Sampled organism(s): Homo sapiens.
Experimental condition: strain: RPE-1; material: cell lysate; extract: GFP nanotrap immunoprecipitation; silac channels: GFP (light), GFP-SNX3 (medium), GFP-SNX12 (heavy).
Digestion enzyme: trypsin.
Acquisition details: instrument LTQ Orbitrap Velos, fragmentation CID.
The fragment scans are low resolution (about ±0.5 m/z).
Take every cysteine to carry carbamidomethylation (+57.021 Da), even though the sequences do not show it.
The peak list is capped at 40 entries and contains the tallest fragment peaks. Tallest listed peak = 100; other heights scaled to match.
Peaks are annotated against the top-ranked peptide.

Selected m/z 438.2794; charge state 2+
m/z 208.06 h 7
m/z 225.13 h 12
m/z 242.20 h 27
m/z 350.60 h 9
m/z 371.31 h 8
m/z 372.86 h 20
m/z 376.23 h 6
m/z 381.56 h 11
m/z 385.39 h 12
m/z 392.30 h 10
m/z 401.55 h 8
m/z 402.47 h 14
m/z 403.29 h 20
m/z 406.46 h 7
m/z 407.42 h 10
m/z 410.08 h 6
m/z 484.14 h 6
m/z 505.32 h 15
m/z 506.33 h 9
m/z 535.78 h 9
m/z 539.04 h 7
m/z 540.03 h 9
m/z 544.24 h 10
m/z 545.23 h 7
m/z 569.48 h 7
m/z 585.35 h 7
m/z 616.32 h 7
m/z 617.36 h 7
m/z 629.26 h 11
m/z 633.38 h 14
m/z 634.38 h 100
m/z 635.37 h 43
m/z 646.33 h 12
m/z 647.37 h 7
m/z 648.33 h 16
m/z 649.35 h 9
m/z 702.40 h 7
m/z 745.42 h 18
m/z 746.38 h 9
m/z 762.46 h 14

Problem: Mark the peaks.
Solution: {"y3 +IQK(+4.03)": 392.30, "y4 +L": 505.32, "y5 +E": 634.38, "y6 +Q": 762.46, "b2 +LQ": 242.20, "b3 +E": 371.31, "b4 +L": 484.14, "y5-H2O": 616.32, "y6-NH3": 745.42, "b2-NH3": 225.13, "y5 isotope": 635.37, "y6-NH3 isotope": 746.38}

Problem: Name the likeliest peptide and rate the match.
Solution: LQELIQK(+4.03)
Confidence: high

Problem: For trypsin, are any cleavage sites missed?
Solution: No missed sites.

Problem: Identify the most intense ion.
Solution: mz=634.38; ion=y5; description=the last 5 residues (ELIQK), charge 1+